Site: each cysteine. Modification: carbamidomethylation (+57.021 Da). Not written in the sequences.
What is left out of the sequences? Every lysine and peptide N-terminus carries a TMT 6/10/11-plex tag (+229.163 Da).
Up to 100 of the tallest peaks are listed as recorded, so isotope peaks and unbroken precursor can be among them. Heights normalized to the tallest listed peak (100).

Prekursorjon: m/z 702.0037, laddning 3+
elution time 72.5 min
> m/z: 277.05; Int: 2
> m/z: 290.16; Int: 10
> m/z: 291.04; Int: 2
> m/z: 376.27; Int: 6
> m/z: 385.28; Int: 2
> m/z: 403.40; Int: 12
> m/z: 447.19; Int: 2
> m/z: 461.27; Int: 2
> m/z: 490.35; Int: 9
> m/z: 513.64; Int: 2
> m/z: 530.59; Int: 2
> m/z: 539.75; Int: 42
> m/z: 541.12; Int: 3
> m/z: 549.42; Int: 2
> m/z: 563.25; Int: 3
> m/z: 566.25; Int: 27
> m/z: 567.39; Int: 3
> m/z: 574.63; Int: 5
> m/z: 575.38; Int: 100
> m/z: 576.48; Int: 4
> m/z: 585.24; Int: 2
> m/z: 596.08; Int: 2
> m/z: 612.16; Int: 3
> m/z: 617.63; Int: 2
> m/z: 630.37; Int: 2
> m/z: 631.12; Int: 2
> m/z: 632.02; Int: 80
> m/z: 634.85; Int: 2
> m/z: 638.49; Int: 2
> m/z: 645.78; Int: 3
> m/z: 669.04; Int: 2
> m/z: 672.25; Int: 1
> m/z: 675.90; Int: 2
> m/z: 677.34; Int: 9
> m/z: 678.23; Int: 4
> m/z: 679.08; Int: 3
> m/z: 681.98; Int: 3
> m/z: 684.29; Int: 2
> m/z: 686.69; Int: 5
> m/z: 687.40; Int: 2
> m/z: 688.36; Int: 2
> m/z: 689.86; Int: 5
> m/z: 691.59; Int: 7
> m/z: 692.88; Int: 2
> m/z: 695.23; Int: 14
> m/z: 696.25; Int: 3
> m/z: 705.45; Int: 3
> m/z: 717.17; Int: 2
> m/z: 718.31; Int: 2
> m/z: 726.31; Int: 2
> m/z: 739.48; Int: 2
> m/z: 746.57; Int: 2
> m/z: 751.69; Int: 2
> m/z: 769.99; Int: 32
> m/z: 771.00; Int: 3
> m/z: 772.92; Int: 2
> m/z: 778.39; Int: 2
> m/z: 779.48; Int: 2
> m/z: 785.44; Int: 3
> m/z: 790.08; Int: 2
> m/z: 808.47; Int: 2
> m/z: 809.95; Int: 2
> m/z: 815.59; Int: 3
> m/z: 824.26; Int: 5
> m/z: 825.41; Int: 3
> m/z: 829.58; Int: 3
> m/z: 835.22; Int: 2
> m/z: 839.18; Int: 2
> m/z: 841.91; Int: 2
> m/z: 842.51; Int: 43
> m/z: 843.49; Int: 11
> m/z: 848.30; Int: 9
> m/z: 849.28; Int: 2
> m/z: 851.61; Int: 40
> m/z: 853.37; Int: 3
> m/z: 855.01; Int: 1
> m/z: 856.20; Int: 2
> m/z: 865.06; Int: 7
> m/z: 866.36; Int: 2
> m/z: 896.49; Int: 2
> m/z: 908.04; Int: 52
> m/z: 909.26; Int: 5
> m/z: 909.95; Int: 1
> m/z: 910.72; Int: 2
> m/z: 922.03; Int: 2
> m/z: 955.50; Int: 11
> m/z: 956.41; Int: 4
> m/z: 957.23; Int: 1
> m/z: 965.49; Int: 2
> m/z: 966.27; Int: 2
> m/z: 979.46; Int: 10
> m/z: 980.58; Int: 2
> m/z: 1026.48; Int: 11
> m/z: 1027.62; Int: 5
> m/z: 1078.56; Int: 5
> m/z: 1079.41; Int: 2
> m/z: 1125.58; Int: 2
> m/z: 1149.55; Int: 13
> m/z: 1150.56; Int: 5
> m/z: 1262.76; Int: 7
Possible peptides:
- NEDEMMVAIFEYIDR - 99%
Bonds covered: 10 of 14; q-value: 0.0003; From protein: 5'-3' exoribonuclease 2 (XRN2, Q9H0D6); Protein's organism: Homo sapiens; Observed mass: 2102.989 Da; Order not shown by the fragments: N1-M5
Matched peaks: 290.16 y2 | 403.40 y3 | 490.35 b6(2+) | 539.75 b7(2+) | 566.25 y4 | 567.39 y4 iso1 | 575.38 b8(2+) | 632.02 b9(2+) | 677.34 y5-H2O | 678.23 y5-H2O iso1 | 695.23 y5 | 696.25 y5 iso1 | 705.45 b10(2+) | 769.99 b11(2+) | 842.51 y6 | 843.49 y6 iso1 | 848.30 b5 | 849.28 b5 iso1 | 851.61 b12(2+) | 908.04 b13(2+) | 955.50 y7 | 956.41 y7 iso1 | 965.49 b14(2+) | 979.46 b6 | 980.58 b6 iso1 | 1026.48 y8 | 1027.62 y8 iso1 | 1078.56 b7 | 1079.41 b7 iso1 | 1149.55 b8 | 1150.56 b8 iso1 | 1262.76 b9

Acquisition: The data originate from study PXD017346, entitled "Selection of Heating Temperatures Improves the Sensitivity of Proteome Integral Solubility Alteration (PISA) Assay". The sample was taken from Homo sapiens. Sample conditions: material: cell line lysate. Protease: trypsin. Fragmentation was carried out by CID, with Orbitrap Fusion as the instrument. The fragment scans are low resolution (about ±0.5 m/z).